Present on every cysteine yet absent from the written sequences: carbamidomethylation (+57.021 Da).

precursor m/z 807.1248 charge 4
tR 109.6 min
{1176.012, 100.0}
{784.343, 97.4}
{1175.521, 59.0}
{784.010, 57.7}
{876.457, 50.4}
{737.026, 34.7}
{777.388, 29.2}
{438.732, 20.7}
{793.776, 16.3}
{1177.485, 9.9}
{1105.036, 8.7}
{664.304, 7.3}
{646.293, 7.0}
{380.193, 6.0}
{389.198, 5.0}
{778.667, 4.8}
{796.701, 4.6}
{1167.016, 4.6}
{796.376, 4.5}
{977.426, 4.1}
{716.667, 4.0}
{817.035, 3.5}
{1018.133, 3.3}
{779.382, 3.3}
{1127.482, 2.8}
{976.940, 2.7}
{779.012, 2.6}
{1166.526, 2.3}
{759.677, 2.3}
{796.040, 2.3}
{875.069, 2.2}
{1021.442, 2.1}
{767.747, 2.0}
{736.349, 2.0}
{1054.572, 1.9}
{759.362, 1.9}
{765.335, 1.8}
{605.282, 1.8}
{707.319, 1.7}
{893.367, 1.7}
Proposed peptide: RYDGATIVPGDQGADYQHFIQQCTDDVR
ID confidence: 0.90
Could also be: none in contention
Mods: only the fixed ones
Formula: C137H205N41O48S
Precursor error: +3.7 ppm
Intensity explained: 61%
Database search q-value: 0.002
Protein match: Coactosin-like protein (Cotl1, Q9CQI6)
Position in protein: 30-57
Protein's organism: Mus musculus
Precursor neutral mass: 3224.470 Da
Termini: one end was not made by the enzyme
Order not fixed by the main ion series: R1-T6, P9-Q12, G13-I20, Q22-C23, T24-R28
Matched peaks:
{1176.012, 100.0} (?)
{784.343, 97.4} (y20(3+) isotope)
{1175.521, 59.0} (y20(2+))
{784.010, 57.7} (y20(3+))
{876.457, 50.4} (b8)
{737.026, 34.7} (?)
{777.388, 29.2} (b7)
{438.732, 20.7} (b8(2+))
{793.776, 16.3} (?)
{1177.485, 9.9} (?)
{1105.036, 8.7} (?)
{664.304, 7.3} (b6)
{646.293, 7.0} (b6-18)
{380.193, 6.0} (b7-18(2+))
{389.198, 5.0} (b7(2+))
{778.667, 4.8} (?)
{796.701, 4.6} (?)
{1167.016, 4.6} (?)
{796.376, 4.5} (?)
{977.426, 4.1} (?)
{716.667, 4.0} (?)
{817.035, 3.5} (y21(3+))
{1018.133, 3.3} (?)
{779.382, 3.3} (?)
{1127.482, 2.8} (?)
{976.940, 2.7} (y16(2+))
{779.012, 2.6} (?)
{1166.526, 2.3} (?)
{759.677, 2.3} (?)
{796.040, 2.3} (?)
{875.069, 2.2} (?)
{1021.442, 2.1} (y8)
{767.747, 2.0} (?)
{736.349, 2.0} (?)
{1054.572, 1.9} (?)
{759.362, 1.9} (?)
{765.335, 1.8} (y12-17(2+))
{605.282, 1.8} (y5)
{707.319, 1.7} (?)
{893.367, 1.7} (y7)

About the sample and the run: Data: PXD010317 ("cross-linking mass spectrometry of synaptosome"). The sample analysed here came from Mus musculus. Experimental condition: run type: fraction series; strain: C57BL/6; material: hippocampus; extract: synaptosome fraction; treatment: DSSO cross-linking; fraction: SCX fraction 18. Digested with trypsin. The instrument was LTQ Orbitrap Elite, and the fragmentation method was CID.